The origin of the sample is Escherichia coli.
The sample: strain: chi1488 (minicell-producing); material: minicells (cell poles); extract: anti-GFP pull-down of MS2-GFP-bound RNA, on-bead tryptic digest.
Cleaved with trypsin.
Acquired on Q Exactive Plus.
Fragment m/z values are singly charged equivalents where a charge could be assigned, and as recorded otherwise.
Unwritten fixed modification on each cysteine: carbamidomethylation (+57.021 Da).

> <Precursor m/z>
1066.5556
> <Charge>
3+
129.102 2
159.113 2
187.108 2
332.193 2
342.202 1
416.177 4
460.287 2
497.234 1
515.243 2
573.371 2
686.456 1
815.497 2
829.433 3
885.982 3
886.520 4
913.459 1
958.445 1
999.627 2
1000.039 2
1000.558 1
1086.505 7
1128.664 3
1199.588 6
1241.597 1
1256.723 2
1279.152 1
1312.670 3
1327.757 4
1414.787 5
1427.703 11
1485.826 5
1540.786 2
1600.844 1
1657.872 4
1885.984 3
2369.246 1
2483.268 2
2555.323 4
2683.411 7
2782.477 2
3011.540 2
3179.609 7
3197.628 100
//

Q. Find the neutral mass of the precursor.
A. Applying (m/z − 1.00728) × 3 yields 3196.645 Da.

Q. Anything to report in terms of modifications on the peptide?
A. No modification to report.

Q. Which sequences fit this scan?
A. SVNDVKADEQILDIGDASAQELAEILKNAK 0.99

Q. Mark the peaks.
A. 1427.703 [b(13)]; 2683.411 [y(25)]; 1086.505 [b(10)]; 1199.588 [b(11)]; 1414.787 [y(13)]; 1485.826 [y(14)]; 1657.872 [y(16)]; 2555.323 [y(24)]; 1327.757 [y(12)]; 416.177 [b(4)]; 1312.670 [b(12)]; 829.433 [y(16)^2]; 1128.664 [y(10)]; 885.982 [y(17)^2]; 1885.984 [y(18)]; 1540.786 [b(14)]; 332.193 [y(3)]; 1256.723 [y(11)]; 2782.477 [y(26)]; 573.371 [y(5)]; 460.287 [y(4)]; 515.243 [b(5)]; 159.113 [a(2)]; 3011.540 [y(28)]; 815.497 [y(7)]; 129.102 [y(1)-18]; 187.108 [b(2)]; 999.627 [y(9)]; 1000.039 [y(19)^2]; 342.202 [int ILD]; 686.456 [y(6)]; 2369.246 [y(22)]; 958.445 [b(9)]; 1600.844 [y(15)]; 497.234 [b(5)-18]

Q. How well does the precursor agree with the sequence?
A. The error is -0.4 ppm, given a calculated m/z of 1066.5560.

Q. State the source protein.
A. Phosphoglycerate kinase (pgk, Q8XD03), residues 273 to 302.

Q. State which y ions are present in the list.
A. y3, y4, y5, y6, y7, y9, y10, y11, y12, y13, y14, y15, y16, y17, y18, y19, y22, y24, y25, y26 and y28.

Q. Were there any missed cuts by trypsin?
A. 2 missed: after K6 and K27.